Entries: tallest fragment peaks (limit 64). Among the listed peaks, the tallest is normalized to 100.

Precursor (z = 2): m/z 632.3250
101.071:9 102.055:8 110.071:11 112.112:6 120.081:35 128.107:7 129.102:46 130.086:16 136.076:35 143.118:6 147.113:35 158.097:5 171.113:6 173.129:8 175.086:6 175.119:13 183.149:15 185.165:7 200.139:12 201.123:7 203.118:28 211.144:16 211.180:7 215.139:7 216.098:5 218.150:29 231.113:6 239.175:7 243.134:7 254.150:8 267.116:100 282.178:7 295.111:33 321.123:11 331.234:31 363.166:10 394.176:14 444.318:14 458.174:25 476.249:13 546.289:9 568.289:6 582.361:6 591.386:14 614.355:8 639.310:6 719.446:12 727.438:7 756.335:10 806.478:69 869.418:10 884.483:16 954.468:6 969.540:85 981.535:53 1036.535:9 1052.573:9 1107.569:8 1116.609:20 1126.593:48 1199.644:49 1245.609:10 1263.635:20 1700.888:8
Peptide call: M[Oxidation]FYSQFILAK 99%
Modifications: oxidation on M1 | Formula: C61H90N12O15S | Monoisotopic mass: 1262.6369 Da | Measured neutral mass: 1262.635 Da
Peak identities: 147.113 (y1); 218.150 (y2); 331.234 (y3); 444.318 (y4); 591.386 (y5); 719.446 (y6); 806.478 (y7); 969.540 (y8); 1116.609 (y9); 295.111 (b2); 458.174 (b3); 129.102 (y1-H2O); 130.086 (y1-NH3); 200.139 (y2-H2O); 201.123 (y2-NH3); 231.113 (b2-CH4SO); 394.176 (b3-CH4SO); 756.335 (b6-CH4SO); 869.418 (b7-CH4SO); 267.116 (a2); 216.098 (int(SQ)); 363.166 (int(SQF)); 476.249 (int(SQFI)); 101.071 (imm Q); 120.081 (imm F); 136.076 (imm Y)

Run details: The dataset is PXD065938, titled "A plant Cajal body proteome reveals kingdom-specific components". The sample material stems from Nicotiana benthamiana. Conditions of this sample: material: leaf nuclear fractions and isolated Cajal bodies; extract: fluorescence-activated sorted nuclei and particles, crosslink reversed; method: label-free, Orbitrap Exploris 480, top20 HCD; pooled peak list. Proteins were proteolysed with trypsin. Note that fragments of known charge are reported as if singly charged.